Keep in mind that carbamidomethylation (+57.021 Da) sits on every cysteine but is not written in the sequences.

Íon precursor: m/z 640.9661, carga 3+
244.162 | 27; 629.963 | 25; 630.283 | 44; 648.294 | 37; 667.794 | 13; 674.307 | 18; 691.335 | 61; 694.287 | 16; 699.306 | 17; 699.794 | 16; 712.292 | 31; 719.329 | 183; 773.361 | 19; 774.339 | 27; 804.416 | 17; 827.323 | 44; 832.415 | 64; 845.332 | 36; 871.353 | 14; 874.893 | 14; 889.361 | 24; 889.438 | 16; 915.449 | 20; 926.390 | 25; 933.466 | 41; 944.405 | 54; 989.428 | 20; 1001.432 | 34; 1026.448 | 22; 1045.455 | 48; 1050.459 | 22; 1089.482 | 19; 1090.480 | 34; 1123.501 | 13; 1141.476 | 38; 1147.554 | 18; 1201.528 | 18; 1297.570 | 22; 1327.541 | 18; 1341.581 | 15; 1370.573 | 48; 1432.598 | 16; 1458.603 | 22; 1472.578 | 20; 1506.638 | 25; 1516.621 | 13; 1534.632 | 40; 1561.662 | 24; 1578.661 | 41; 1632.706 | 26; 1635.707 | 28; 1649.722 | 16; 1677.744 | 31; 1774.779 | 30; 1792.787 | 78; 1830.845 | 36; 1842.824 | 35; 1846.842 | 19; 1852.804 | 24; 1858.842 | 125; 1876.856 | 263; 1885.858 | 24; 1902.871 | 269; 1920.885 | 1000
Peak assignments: 1089.482: y(10); 1792.787: y(16); 719.329: b(6); 832.415: b(7) +L; 1649.722: b(15); 699.306: y(13)-NH3^2; 1774.779: y(16)-H2O; 1632.706: b(15)-NH3; 1920.885: prec
Call: KAFCPDLDSDNSGKNPR, 0.90
Modified residues: only the fixed ones
Theoretical neutral mass: 1919.8796 Da
Error: -1.6 ppm
Order not fixed by the main ion series: A2-D6, D8-N15, P16-R17

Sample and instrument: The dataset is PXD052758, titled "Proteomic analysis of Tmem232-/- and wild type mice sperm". Species: Mus musculus. Sample details: material: sperm from caudal epididymis; time: 8 weeks old; multiplexed genotypes: Tmem232 knockout and wild type. Digestion: trypsin. The instrument in this experiment was timsTOF Pro. The peak lists were processed by MaxQuant, which moves fragments of known charge to their 1+ m/z.